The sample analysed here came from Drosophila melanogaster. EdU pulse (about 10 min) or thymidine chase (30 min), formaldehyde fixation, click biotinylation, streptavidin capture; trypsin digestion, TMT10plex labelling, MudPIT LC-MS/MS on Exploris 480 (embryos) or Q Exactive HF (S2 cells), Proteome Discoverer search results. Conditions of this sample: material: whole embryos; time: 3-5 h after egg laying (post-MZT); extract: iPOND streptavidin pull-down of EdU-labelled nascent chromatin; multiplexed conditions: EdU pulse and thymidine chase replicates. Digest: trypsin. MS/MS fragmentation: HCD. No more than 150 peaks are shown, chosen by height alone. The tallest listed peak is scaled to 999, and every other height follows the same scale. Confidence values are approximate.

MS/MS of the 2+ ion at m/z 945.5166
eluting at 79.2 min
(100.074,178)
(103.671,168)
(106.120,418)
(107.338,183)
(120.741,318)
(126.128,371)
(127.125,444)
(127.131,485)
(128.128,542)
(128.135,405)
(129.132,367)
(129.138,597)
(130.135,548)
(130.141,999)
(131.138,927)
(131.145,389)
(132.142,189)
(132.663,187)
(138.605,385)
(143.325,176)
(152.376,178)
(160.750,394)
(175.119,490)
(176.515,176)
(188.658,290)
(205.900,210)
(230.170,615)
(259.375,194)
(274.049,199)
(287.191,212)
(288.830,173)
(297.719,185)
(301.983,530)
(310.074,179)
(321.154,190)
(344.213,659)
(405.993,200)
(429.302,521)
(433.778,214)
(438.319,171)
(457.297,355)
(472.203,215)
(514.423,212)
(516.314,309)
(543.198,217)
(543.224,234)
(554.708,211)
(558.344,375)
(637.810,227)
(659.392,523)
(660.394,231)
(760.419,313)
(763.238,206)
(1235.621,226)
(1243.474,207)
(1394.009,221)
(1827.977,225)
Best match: (tmt)-GGITTIMPSASEIVER, strong
Mods: a TMT 6/10/11-plex tag on the N-terminus; Elemental formula: C78[13C]4H141N20[15N]O27S; Calculated monoisotopic mass: 1889.0131 Da; Error: +2.9 ppm; Cleavages seen: 7 of 15; From protein: Proteasome inhibitor PI31 subunit (PI31, Q9V637); Position in protein: 129-144; Species: Drosophila melanogaster; Precursor neutral mass: 1889.019 Da
Assignments: reporter 130.141, reporter 131.138, b2 344.213, whole tag 230.170, reporter 129.138, reporter 130.135, reporter 128.128, b5 659.392, a3 429.302, y1 175.119, reporter 127.131, reporter 127.125, reporter 128.135, reporter 131.145, b4 558.344, reporter 126.128, reporter 129.132, b3 457.297, y4 516.314, b5 13C 660.394, internal PSASE 472.203, b1 287.191, reporter 13C 132.142